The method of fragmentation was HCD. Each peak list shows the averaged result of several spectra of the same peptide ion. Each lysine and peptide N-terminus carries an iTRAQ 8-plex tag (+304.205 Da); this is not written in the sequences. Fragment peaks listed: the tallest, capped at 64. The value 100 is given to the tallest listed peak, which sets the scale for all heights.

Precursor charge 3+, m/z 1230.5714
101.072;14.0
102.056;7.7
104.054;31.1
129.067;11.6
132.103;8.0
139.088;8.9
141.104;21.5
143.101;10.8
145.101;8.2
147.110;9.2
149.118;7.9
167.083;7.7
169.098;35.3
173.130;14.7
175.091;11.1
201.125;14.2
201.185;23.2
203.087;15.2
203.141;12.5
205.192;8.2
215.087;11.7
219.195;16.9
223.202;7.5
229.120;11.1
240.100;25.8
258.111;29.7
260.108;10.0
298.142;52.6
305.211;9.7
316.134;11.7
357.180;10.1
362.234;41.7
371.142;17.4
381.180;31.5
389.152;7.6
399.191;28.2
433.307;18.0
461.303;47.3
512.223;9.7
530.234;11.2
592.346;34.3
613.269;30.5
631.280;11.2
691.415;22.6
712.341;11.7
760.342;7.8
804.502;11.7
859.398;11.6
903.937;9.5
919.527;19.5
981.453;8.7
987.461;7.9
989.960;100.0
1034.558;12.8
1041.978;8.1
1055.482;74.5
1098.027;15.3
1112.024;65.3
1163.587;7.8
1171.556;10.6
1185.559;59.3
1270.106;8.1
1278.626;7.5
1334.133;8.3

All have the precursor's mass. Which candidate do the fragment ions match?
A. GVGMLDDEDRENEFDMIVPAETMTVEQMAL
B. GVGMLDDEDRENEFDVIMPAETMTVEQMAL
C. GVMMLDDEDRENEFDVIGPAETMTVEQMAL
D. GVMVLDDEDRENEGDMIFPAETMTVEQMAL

It is D, GVMVLDDEDRENEGDMIFPAETMTVEQMAL.

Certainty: very strong
Peak assignments:
y1	132.103
y2	203.141
b1	362.234
b2	461.303
b3	592.346
b4	691.415
b5	804.502
b6	919.527
b7	1034.558
b8	1163.587
b9	1278.626
b13(2+)	903.937
b15(2+)	989.960
b16(2+)	1055.482
b17(2+)	1112.024
b18(2+)	1185.559
b21(2+)	1334.133
b15-NH3(2+)	981.453
a2	433.307
internal PA-CO	141.104
internal PA	169.098
internal TV-CO	173.130
internal MA-CO	175.091
internal TV	201.125
internal MA	203.087
internal LD	229.120
internal EQ-H2O	240.100
internal EQ	258.111
internal QM	260.108
internal PAE	298.142
internal VEQ	357.180
internal EQM-H2O	371.142
internal EQM	389.152
internal PAET	399.191
internal PAETM	530.234
internal PAETMT	631.280
imm. Q	101.072
imm. E	102.056
imm. M	104.054
whole tag	305.211